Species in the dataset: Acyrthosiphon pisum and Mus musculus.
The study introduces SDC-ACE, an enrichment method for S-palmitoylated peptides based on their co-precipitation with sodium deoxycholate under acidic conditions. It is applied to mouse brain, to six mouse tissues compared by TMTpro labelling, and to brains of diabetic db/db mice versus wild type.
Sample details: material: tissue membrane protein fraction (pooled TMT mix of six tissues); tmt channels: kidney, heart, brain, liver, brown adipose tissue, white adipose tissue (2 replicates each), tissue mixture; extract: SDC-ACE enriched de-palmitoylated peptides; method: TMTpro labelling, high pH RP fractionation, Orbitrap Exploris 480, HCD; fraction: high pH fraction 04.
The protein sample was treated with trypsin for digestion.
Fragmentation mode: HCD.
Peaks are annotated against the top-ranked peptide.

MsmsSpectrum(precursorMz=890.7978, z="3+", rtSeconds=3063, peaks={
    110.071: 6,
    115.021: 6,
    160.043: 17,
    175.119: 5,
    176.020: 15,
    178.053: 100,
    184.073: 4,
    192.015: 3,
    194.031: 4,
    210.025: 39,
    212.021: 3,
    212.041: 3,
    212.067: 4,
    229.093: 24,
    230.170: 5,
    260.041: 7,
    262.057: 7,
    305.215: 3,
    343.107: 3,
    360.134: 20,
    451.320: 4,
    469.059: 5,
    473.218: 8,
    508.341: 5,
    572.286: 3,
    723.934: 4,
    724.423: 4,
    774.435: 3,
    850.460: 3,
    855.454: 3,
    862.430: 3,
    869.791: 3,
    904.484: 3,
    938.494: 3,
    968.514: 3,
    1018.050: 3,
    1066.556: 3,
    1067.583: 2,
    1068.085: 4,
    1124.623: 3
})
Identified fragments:
* 451.320 = y1
* 508.341 = y2
* 724.423 = y4
* 855.454 = y5
* 850.460 = y9^2+
* 229.093 = b2
* 360.134 = b3
* 473.218 = b4
* 572.286 = b5
* 938.494 = y6-CH4SO
* 1066.556 = y7-CH4SO
* 212.067 = b2-NH3
* 343.107 = b3-NH3
* 110.071 = immonium H
* 305.215 = whole tag
Interpretation: NNMIVVQGDK(tmtpro)HQM(ox)MSEGK(tmtpro)
Conf.: 90%
Other candidates: NNMIVVQGDK(tmtpro)HQMM(ox)SEGK(tmtpro) 5%
Monoisotopic mass: 2669.3585 Da | Mass error: +4.9 ppm | Explained intensity: 27% | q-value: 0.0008 | Source protein: Titin (Ttn, A2ASS6) | Position in protein: 14736-14753 | Taxon: Mus musculus | Neutral mass: 2669.372 Da